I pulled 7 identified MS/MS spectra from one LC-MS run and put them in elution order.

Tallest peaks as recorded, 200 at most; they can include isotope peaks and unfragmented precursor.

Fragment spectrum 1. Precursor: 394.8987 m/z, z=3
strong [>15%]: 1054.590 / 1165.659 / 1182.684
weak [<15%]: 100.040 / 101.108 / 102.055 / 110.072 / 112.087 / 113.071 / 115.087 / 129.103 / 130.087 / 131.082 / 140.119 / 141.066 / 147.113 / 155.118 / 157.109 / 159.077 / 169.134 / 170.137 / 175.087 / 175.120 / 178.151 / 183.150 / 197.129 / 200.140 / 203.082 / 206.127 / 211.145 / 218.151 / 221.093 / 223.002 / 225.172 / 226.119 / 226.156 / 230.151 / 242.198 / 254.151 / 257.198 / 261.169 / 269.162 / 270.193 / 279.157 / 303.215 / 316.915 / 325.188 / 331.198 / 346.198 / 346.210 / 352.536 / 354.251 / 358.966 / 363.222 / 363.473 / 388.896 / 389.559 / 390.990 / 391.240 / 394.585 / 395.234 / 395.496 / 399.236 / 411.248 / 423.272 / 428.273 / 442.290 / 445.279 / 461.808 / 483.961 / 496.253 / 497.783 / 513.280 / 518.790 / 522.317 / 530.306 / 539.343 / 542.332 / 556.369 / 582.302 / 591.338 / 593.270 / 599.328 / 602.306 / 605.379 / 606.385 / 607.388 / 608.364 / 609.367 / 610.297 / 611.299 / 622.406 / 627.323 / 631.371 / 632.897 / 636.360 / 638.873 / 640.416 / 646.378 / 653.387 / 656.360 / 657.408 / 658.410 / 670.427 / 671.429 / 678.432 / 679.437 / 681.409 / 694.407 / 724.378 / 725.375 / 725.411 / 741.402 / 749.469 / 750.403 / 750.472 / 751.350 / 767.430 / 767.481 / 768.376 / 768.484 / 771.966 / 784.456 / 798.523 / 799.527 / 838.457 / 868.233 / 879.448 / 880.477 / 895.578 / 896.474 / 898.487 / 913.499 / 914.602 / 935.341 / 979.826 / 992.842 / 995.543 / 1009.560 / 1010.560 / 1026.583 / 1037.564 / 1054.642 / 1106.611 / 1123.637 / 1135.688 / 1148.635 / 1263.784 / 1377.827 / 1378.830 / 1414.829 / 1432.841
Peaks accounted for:
147.113: y1
303.215: y2
556.369: y4
784.456: y6
913.499: y7
1026.583: y8
270.193: b2
399.236: b3
513.280: b4
627.323: b5
724.378: b6
880.477: b7
518.790: b8 2+
129.103: y1-H2O
130.087: y1-NH3
442.290: y3-NH3
539.343: y4-NH3
653.387: y5-NH3
767.430: y6-NH3
896.474: y7-NH3
1009.560: y8-NH3
496.253: b4-NH3
610.297: b5-NH3
242.198: a2
599.328: a5
388.896: precursor-H2O 3+
1182.684: precursor
101.108: immonium K
102.055: immonium E
112.087: immonium R-NH3
611.299: b5-NH3 13C
725.375: b6 13C
1010.560: y8-NH3 13C
Top hit: RIENNPRRK, very likely, 90%
Precursor mass error: +0.1 ppm
Share of listed intensity explained: 45%
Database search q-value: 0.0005
Order taken from the database: none

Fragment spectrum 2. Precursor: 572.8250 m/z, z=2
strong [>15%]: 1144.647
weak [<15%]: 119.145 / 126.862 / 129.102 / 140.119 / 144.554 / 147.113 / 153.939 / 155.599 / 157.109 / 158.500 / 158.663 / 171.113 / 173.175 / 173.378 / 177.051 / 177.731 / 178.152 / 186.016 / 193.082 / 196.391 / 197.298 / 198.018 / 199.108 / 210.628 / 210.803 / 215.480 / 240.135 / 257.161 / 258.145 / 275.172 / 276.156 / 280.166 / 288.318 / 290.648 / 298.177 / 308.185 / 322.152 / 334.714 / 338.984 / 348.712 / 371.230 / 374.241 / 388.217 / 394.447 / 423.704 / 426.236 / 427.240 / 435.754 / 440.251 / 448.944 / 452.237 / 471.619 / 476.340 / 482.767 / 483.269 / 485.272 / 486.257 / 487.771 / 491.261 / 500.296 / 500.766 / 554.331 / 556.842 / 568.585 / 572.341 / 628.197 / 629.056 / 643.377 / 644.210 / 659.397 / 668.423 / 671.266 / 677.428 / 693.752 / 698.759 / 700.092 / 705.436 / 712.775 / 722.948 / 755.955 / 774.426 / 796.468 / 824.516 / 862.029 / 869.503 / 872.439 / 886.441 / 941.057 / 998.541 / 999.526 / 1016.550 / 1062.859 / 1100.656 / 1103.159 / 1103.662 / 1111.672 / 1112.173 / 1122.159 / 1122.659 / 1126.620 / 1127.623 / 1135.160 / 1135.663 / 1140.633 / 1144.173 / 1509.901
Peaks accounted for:
147.113: y1
276.156: y2
659.397: y5
774.426: y6
452.237: y7 2+
1016.550: y8
371.230: b3
486.257: b4
869.503: b7
998.541: b8
129.102: y1-H2O
258.145: y2-H2O
886.441: y7-NH3
999.526: y8-NH3
491.261: b8-NH3 2+
1144.647: precursor
Top hit: KLEDARREK, very likely, 90%
Precursor mass error: -0.5 ppm
Share of listed intensity explained: 68%
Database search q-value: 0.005
Order taken from the database: A5-R7

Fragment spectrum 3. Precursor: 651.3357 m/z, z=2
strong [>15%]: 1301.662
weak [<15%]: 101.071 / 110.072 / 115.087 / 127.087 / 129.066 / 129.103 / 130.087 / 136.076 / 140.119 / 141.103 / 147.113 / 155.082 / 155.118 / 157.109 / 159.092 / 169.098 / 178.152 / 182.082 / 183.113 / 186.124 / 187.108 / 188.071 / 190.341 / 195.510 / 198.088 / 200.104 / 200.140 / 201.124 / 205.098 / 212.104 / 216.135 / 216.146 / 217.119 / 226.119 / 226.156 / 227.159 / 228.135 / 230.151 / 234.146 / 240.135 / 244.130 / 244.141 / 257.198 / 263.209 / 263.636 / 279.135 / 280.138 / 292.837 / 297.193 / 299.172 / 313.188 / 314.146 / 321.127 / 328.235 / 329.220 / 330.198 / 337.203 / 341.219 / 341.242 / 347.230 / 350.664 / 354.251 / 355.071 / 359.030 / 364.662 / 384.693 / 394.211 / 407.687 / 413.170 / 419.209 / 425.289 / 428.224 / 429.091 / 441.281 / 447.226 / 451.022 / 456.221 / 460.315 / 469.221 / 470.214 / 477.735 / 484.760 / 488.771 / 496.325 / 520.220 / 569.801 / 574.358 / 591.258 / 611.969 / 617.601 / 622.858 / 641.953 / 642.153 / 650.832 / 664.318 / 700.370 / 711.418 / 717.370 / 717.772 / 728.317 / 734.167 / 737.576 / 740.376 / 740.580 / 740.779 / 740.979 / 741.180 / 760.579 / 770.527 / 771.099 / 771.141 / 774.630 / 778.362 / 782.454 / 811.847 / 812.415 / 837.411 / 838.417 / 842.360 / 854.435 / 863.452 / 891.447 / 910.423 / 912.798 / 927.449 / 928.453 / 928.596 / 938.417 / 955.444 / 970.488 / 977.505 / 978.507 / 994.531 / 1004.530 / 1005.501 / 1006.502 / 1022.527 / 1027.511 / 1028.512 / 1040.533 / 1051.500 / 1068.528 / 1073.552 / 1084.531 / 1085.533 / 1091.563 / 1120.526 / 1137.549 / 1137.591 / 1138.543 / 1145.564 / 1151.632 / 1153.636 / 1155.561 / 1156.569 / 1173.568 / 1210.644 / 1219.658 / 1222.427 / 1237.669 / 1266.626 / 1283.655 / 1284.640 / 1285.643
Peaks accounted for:
147.113: y1
234.146: y2
347.230: y3
460.315: y4
574.358: y5
711.418: y6
782.454: y7
1145.564: y10
244.141: b2
520.220: b4
591.258: b5
728.317: b6
364.662: b6 2+
842.360: b7
955.444: b8
1068.528: b9
1155.561: b10
129.103: y1-H2O
130.087: y1-NH3
216.135: y2-H2O
217.119: y2-NH3
329.220: y3-H2O
994.531: y9-CH4SO
456.221: b4-CH4SO
664.318: b6-CH4SO
778.362: b7-CH4SO
413.170: b7-NH3 2+
891.447: b8-CH4SO
938.417: b8-NH3
469.221: b8-H2O 2+
1004.530: b9-CH4SO
1051.500: b9-NH3
1091.563: b10-CH4SO
1137.549: b10-H2O
216.146: a2
927.449: a8
1040.533: a9
1301.662: precursor
110.072: immonium H
928.453: a8 13C
1138.543: b10-H2O 13C
1156.569: b10 13C
Top hit: RSM[Oxidation]EAHNILSK, very likely, 90%
Precursor mass error: +0.8 ppm
Share of listed intensity explained: 74%
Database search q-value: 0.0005
Order taken from the database: M3-E4

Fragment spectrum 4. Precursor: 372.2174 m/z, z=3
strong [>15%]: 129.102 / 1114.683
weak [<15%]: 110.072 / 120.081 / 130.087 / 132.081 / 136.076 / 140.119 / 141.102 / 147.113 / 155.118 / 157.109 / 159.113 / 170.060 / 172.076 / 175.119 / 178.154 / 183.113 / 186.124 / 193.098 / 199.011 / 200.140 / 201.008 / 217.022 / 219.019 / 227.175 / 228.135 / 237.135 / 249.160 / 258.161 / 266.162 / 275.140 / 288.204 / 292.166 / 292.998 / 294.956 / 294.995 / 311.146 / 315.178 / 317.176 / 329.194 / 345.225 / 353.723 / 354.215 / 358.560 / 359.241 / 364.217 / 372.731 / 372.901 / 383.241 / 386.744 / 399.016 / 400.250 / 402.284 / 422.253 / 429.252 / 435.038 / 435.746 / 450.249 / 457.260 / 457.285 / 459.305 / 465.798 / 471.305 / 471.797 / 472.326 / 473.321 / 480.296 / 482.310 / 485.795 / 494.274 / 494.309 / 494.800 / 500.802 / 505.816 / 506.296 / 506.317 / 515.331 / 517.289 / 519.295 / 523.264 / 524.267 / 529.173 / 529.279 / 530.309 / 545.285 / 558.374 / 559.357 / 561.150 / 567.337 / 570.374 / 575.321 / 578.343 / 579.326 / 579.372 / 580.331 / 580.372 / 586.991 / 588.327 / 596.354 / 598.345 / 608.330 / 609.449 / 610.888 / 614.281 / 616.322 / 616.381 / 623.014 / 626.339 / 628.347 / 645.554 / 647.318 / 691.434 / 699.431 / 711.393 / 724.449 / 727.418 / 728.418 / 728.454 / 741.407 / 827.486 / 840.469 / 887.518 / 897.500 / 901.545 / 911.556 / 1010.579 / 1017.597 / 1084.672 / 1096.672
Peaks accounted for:
147.113: y1
383.241: y3
482.310: y4
596.354: y5
724.449: y6
887.518: y7
500.802: y8 2+
228.135: b2
519.295: b4
317.176: b5 2+
129.102: y1-H2O
130.087: y1-NH3
266.162: y2-H2O
579.326: y5-NH3
354.215: y6-NH3 2+
435.746: y7-NH3 2+
200.140: a2
110.072: immonium H
136.076: immonium Y
580.331: y5-NH3 13C
Top hit: NIYKNVVHK, near certain, 99%
Precursor mass error: +0.8 ppm
Share of listed intensity explained: 21%
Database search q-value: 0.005
Order taken from the database: V7-H8

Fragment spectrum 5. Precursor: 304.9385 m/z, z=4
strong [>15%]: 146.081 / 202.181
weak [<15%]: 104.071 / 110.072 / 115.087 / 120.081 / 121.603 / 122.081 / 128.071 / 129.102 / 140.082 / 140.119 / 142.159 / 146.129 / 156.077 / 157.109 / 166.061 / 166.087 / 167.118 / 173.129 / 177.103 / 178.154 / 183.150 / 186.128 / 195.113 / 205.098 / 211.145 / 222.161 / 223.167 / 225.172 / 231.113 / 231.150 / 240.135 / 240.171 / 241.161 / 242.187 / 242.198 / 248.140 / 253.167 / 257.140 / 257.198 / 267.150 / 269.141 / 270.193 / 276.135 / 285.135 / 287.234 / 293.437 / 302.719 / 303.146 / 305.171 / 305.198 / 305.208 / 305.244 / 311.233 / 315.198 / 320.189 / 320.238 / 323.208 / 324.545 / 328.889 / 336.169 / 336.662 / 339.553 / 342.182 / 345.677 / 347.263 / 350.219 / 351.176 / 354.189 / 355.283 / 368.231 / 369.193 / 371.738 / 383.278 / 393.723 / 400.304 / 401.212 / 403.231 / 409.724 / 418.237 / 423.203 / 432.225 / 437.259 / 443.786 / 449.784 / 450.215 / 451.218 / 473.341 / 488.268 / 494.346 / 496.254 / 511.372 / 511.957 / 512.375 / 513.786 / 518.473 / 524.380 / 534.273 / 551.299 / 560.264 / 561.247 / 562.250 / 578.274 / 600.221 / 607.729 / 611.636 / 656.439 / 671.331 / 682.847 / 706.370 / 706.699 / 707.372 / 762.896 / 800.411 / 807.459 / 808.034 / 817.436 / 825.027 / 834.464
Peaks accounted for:
156.077: y1
303.146: y2
450.215: y3
578.274: y4
706.370: y5
834.464: y6
270.193: b2
383.278: b3
511.372: b4
320.238: b5 2+
285.135: y2-H2O
560.264: y4-H2O
561.247: y4-NH3
817.436: y6-NH3
253.167: b2-NH3
494.346: b4-NH3
311.233: b5-H2O 2+
242.198: a2
355.283: a3
110.072: immonium H
120.081: immonium F
451.218: y3 13C
512.375: b4 13C
562.250: y4-NH3 13C
707.372: y5 13C
Top hit: RLLKKQFFH, very likely, 90%
Precursor mass error: +0.7 ppm
Share of listed intensity explained: 15%
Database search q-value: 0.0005
Order taken from the database: R1-L2

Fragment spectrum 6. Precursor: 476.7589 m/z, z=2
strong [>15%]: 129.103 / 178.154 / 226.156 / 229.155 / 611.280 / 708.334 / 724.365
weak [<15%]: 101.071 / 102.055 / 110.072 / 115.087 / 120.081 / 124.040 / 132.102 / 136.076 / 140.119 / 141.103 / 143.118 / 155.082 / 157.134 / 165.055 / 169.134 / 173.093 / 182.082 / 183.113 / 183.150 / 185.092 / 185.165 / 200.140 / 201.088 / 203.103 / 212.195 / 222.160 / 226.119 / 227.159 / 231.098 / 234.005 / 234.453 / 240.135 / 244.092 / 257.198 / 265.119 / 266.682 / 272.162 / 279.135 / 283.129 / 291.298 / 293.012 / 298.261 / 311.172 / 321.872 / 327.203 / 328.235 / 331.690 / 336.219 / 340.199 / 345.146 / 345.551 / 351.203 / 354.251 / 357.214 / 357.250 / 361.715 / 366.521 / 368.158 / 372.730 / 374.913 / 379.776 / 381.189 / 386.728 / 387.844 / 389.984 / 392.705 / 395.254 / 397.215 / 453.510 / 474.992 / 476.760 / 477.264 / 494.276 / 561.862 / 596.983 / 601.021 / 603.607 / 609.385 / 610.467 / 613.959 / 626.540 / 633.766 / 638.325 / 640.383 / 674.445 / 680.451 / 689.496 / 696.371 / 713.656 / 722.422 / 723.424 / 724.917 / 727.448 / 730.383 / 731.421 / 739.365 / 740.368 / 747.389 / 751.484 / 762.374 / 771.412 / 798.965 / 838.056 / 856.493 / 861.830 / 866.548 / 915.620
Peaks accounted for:
132.102: y1
229.155: y2
722.422: y6
361.715: y6 2+
231.098: b2
368.158: b3
611.280: b5
724.365: b6
203.103: a2
696.371: a6
476.760: precursor 2+
357.214: KDI internal
381.189: HKD internal
494.276: HKDI internal
102.055: immonium E
110.072: immonium H
723.424: y6 13C
Top hit: TEHKDIPL, very likely, 90%
Precursor mass error: +0.7 ppm
Share of listed intensity explained: 24%
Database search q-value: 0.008
Order taken from the database: T1-E2, K4-D5

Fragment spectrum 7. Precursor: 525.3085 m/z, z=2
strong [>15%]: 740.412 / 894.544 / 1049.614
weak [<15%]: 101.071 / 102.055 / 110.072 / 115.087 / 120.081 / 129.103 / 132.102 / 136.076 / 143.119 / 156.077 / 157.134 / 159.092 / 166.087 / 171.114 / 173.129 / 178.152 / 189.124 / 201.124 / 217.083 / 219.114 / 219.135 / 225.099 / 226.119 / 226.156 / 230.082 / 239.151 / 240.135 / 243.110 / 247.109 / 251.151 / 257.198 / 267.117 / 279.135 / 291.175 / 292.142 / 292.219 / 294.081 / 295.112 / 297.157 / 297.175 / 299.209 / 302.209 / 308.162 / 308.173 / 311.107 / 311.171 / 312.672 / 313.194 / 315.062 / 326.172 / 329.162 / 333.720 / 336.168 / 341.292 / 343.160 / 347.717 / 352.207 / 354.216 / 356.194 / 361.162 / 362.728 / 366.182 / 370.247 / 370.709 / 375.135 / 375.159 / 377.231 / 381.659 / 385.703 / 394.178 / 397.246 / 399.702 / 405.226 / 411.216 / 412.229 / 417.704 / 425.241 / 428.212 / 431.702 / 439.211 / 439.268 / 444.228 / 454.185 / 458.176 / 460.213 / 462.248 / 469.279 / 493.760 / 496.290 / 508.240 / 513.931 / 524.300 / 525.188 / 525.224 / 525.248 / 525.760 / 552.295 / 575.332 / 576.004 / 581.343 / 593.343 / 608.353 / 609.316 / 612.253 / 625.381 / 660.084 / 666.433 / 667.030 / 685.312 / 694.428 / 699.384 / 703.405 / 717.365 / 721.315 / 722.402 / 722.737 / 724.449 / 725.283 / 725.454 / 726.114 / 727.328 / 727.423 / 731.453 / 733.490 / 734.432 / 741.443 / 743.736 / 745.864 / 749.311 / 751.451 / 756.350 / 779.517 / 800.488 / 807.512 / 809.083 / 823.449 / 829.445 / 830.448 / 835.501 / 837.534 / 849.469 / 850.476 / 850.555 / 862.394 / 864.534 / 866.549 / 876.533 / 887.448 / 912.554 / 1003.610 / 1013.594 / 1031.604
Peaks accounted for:
156.077: y1
243.110: y2
356.194: y3
469.279: y4
625.381: y5
313.194: y5 2+
724.449: y6
362.728: y6 2+
837.534: y7
326.172: b3
425.241: b4
581.343: b5
291.175: b5 2+
694.428: b6
347.717: b6 2+
807.512: b7
894.544: b8
225.099: y2-H2O
608.353: y5-NH3
354.216: y6-NH3 2+
308.162: b3-H2O
876.533: b8-H2O
397.246: a4
666.433: a6
779.517: a7
866.549: a8
1049.614: precursor
101.071: immonium Q
110.072: immonium H
725.454: y6 13C
Top hit: [Gln->pyro-Glu]-QTLVRILSH, very likely, 90% / KPQNLLISH, long shot, 5%
The evidence is split between these peptides.
Precursor mass error: -0.5 ppm
Share of listed intensity explained: 59%
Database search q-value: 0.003
Order taken from the database: Q1-T2
Another precursor seems to contribute: YM[Oxidation]FPGHLGL [z=2] - y1 132.102, y2 189.124, y3 302.209, b2 311.107, y4 439.268, b3 458.176, y5 496.290, y6 593.343, b5 612.253, y7 740.412, b6 749.311, b7 862.394, y8 887.448

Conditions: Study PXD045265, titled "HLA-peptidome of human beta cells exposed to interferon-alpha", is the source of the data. Sample source (organism): Homo sapiens. There was no protease digestion in this experiment. Acquisition was done on Q Exactive HF.